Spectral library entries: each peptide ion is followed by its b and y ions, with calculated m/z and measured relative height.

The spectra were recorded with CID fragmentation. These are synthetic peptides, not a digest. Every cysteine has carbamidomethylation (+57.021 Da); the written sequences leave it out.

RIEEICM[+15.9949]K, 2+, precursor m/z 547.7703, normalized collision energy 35
m=270.192 h=6 = b2
m=294.148 h=22 = y2
m=321.184 h=6 = b5^2+
m=399.235 h=38 = b3
m=401.200 h=5 = b6^2+
m=454.179 h=29 = y3
m=469.720 h=3 = y7^2+
m=474.717 h=2 = b7^2+
m=528.278 h=100 = b4
m=567.263 h=43 = y4
m=641.362 h=90 = b5
m=696.305 h=25 = y5
m=801.392 h=77 = b6
m=825.348 h=6 = y6
m=938.432 h=9 = y7
m=948.428 h=40 = b7

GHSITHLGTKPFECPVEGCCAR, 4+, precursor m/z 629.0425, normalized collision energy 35
m=195.088 h=4 = b2
m=246.156 h=3 = y2
m=282.120 h=2 = b3
m=283.612 h=2 = y4^2+
m=312.123 h=3 = y5^2+
m=317.159 h=6 = b6^2+
m=373.701 h=13 = b7^2+
m=376.644 h=4 = y6^2+
m=402.212 h=2 = b8^2+
m=406.187 h=7 = y3
m=452.735 h=1 = b9^2+
m=469.246 h=3 = b13^3+
m=474.705 h=58 = y8^2+
m=496.251 h=2 = b5
m=516.783 h=16 = b10^2+
m=522.589 h=45 = b14^3+
m=537.236 h=2 = y13^3+
m=554.720 h=46 = y9^2+
m=565.309 h=4 = b11^2+
m=566.217 h=11 = y4
m=570.918 h=2 = y14^3+
m=587.963 h=81 = b16^3+
m=589.925 h=3 = y15^3+
m=619.242 h=5 = y10^2+
m=623.239 h=53 = y5
m=633.310 h=4 = b6
m=649.984 h=10 = b18^3+
m=673.306 h=1 = y17^3+
m=703.365 h=9 = b13^2+
m=741.302 h=2 = y12^2+
m=744.683 h=6 = y19^3+
m=746.394 h=5 = b7
m=752.281 h=100 = y6
m=773.694 h=39 = y20^3+
m=783.380 h=60 = b14^2+
m=803.416 h=2 = b8
m=805.350 h=3 = y13^2+
m=831.906 h=2 = b15^2+
m=851.350 h=10 = y7
m=855.873 h=4 = y14^2+
m=881.441 h=23 = b16^2+
m=884.384 h=21 = y15^2+
m=904.464 h=2 = b9
m=940.926 h=9 = y16^2+
m=945.962 h=4 = b17^2+
m=948.403 h=19 = y8
m=974.473 h=2 = b18^2+

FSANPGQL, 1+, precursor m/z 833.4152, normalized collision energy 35
m=260.160 h=1 = y2
m=317.182 h=2 = y3
m=414.235 h=100 = y4
m=420.188 h=4 = b4
m=517.241 h=2 = b5
m=528.278 h=14 = y5
m=574.262 h=7 = b6
m=599.315 h=4 = y6
m=686.347 h=3 = y7
m=702.321 h=43 = b7

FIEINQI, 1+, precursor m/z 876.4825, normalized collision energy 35
m=260.160 h=1 = y2
m=261.160 h=1 = b2
m=374.203 h=19 = y3
m=390.202 h=19 = b3
m=487.287 h=18 = y4
m=503.286 h=18 = b4
m=616.330 h=19 = y5
m=617.329 h=28 = b5
m=729.414 h=4 = y6
m=745.388 h=100 = b6

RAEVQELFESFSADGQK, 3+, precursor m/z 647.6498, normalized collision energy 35
m=228.146 h=2 = b2
m=292.661 h=2 = b5^2+
m=332.193 h=16 = y3
m=357.188 h=12 = b3
m=376.682 h=5 = y7^2+
m=413.725 h=27 = b7^2+
m=420.198 h=9 = y8^2+
m=447.220 h=41 = y4
m=456.257 h=8 = b4
m=484.720 h=10 = y9^2+
m=487.259 h=41 = b8^2+
m=518.257 h=56 = y5
m=551.780 h=64 = b9^2+
m=558.254 h=19 = y10^2+
m=584.315 h=12 = b5
m=595.296 h=78 = b10^2+
m=605.289 h=99 = y6
m=614.796 h=6 = y11^2+
m=668.830 h=23 = b11^2+
m=679.317 h=1 = y12^2+
m=712.346 h=100 = b12^2+
m=713.358 h=56 = b6
m=743.346 h=2 = y13^2+
m=747.865 h=16 = b13^2+
m=752.357 h=47 = y7
m=805.378 h=47 = b14^2+
m=826.442 h=68 = b7
m=833.889 h=8 = b15^2+
m=839.389 h=59 = y8
m=857.402 h=6 = y15^2+
m=897.918 h=79 = b16^2+
m=968.432 h=27 = y9
m=973.510 h=19 = b8
m=1102.553 h=10 = b9
m=1115.500 h=13 = y10
m=1189.585 h=4 = b10

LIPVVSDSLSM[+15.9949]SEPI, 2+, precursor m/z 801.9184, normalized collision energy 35
m=229.155 h=12 = y2
m=423.297 h=6 = b4
m=445.229 h=3 = y4
m=522.365 h=6 = b5
m=592.265 h=3 = y5
m=609.397 h=3 = b6
m=679.297 h=12 = y6
m=724.424 h=4 = b7
m=792.381 h=11 = y7
m=879.413 h=3 = y8
m=924.540 h=9 = b9
m=994.440 h=1 = y9
m=1011.572 h=3 = b10
m=1081.472 h=8 = y10
m=1158.608 h=8 = b11
m=1180.540 h=17 = y11
m=1245.640 h=3 = b12
m=1374.682 h=100 = b13
m=1376.661 h=5 = y13

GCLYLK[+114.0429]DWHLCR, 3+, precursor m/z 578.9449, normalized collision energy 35
m=175.119 h=2 = y1
m=218.059 h=14 = b2
m=293.150 h=4 = y4^2+
m=331.143 h=11 = b3
m=335.150 h=3 = y2
m=386.190 h=28 = y5^2+
m=443.703 h=9 = y6^2+
m=448.234 h=10 = y3
m=482.731 h=3 = b7^2+
m=494.207 h=9 = b4
m=564.772 h=27 = y7^2+
m=585.293 h=5 = y4
m=607.291 h=9 = b5
m=621.314 h=58 = y8^2+
m=644.301 h=4 = b9^2+
m=700.843 h=2 = b10^2+
m=702.846 h=93 = y9^2+
m=759.388 h=100 = y10^2+
m=771.372 h=3 = y5
m=780.858 h=2 = b11^2+
m=839.403 h=3 = y11^2+
m=849.429 h=2 = b6
m=886.399 h=4 = y6
m=964.456 h=8 = b7